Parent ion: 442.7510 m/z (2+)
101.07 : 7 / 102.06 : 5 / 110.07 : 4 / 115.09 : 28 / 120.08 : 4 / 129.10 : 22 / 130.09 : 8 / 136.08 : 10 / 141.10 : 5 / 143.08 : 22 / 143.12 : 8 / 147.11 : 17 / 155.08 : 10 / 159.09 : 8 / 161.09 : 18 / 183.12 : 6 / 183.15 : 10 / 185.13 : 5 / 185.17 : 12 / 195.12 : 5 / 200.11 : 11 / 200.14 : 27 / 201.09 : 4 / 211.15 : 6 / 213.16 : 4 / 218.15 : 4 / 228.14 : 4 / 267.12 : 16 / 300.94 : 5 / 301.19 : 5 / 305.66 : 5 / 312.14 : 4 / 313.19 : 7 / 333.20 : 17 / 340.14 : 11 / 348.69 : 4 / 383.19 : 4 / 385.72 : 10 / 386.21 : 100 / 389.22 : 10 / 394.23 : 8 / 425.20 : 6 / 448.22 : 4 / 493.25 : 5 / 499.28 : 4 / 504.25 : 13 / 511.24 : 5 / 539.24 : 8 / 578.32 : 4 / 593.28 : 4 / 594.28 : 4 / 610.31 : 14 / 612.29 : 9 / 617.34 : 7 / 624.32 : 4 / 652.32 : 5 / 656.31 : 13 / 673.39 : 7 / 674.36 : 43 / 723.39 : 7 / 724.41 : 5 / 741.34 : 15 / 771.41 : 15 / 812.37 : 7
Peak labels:
mz,ion
147.11,y_1
218.15,y_2
389.22,y_4
195.12,y_4++
504.25,y_5
617.34,y_6
674.36,y_7
771.41,y_8
386.21,y_8++
211.15,b_2
129.10,y_1-H2O
130.09,y_1-NH3
200.14,y_2-H2O
183.15,a_2
Ranking:
  LPGIDGNAK 99%
PTMs: none
Formula: C38H65N11O13
Share of listed intensity explained: 42%
Cleavages seen: 7 of 8
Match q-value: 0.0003
Neutral mass: 883.487 Da
Residues the ladder does not order: G6-N7

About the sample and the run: Protein cleavage by trypsin. Instrument and fragmentation method: Q Exactive HF-X, HCD.